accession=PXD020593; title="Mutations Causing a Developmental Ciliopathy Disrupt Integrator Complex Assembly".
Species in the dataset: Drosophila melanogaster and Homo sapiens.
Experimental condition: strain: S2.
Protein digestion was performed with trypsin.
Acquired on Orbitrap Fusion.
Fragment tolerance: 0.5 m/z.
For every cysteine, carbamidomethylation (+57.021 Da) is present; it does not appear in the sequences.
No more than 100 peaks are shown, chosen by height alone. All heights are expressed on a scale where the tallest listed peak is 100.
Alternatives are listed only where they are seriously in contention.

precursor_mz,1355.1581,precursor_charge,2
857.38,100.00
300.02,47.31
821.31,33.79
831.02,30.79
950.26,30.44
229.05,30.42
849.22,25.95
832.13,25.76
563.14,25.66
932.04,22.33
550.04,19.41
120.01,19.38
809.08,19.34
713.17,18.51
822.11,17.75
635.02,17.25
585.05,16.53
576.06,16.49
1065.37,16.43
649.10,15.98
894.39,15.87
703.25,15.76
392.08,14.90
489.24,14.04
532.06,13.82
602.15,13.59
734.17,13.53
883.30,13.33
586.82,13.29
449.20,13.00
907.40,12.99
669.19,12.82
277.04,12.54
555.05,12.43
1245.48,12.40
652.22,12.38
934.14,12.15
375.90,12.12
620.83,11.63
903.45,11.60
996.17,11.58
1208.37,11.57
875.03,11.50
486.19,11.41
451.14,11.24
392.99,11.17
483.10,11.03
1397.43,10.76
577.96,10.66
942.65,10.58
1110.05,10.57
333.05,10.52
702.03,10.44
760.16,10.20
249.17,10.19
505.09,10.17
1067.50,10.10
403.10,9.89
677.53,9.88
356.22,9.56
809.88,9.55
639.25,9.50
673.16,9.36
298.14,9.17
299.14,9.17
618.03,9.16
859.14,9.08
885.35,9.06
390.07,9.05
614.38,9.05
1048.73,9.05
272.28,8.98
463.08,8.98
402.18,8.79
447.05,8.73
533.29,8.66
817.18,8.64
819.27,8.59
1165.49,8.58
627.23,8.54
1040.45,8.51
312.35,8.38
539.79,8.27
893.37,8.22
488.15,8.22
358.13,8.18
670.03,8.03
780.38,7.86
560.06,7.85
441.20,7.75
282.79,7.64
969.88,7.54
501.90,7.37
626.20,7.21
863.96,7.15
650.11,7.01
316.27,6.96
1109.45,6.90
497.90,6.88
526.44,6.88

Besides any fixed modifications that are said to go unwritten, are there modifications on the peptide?
No, none to report.

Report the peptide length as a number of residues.
Number of residues: 23.

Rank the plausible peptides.
* DLAFEDGTFPPQQVVDEWFEVLK - confident, 99%

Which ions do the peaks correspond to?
[(120.01, "F immonium"), (229.05, "b2"), (300.02, "b3"), (447.05, "b4"), (488.15, "y4"), (576.06, "b5"), (673.16, "b6-H2O"), (821.31, "y6"), (849.22, "b8"), (857.38, "y14^2"), (950.26, "y7"), (996.17, "b9"), (1065.37, "y8"), (1067.50, "y18^2"), (1245.48, "y10-H2O")]

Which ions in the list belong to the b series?
b2, b3, b4, b5, b8 and b9.

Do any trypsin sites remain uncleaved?
No.

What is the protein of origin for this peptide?
PRL-1 phosphatase (PRL-1, O61722, Drosophila melanogaster), residues 72 to 94.